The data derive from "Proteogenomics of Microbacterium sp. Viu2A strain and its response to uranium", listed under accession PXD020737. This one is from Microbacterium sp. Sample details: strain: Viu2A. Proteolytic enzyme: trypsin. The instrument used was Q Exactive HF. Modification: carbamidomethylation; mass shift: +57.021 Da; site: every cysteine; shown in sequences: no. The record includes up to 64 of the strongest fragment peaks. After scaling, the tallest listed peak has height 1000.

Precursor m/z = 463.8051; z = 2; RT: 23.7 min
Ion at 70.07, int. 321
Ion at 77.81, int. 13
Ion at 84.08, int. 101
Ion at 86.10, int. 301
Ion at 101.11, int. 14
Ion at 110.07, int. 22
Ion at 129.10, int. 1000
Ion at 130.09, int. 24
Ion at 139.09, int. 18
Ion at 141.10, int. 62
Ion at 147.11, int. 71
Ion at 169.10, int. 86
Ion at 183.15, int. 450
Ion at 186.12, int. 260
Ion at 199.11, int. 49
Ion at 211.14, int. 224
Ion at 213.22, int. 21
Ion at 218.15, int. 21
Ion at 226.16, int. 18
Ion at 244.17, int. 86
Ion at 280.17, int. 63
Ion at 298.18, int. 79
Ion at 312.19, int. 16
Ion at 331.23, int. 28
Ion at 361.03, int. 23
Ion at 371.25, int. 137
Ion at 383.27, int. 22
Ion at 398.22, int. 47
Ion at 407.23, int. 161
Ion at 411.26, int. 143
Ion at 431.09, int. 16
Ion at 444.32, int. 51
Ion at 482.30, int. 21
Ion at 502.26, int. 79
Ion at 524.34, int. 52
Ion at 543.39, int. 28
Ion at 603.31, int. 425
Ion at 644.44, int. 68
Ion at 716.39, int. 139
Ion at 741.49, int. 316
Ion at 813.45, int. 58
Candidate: GKPTVILAK - 99%
Matched intensity: 62%; Cleavages seen: 7 of 8; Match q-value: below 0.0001; Neutral mass: 925.596 Da; Order taken from the database: G1-K2
Peak annotations: 147.11 -> y1, 218.15 -> y2, 331.23 -> y3, 444.32 -> y4, 543.39 -> y5, 644.44 -> y6, 741.49 -> y7, 371.25 -> y7^2+, 186.12 -> b2, 129.10 -> y1-H2O, 130.09 -> y1-NH3, 169.10 -> b2-NH3, 280.17 -> internal-PTV-H2O, 298.18 -> internal-PTV, 411.26 -> internal-PTVI, 524.34 -> internal-PTVIL, 70.07 -> immonium P, 84.08 -> immonium K-NH3, 86.10 -> immonium L/I, 101.11 -> immonium K
Probable co-eluting peptide: IPITGSNPK/2 at m/z 463.77, with 211.14 -> b2, 244.17 -> y2, 482.30 -> b5, 502.26 -> y5, 603.31 -> y6, 716.39 -> y7, 813.45 -> y8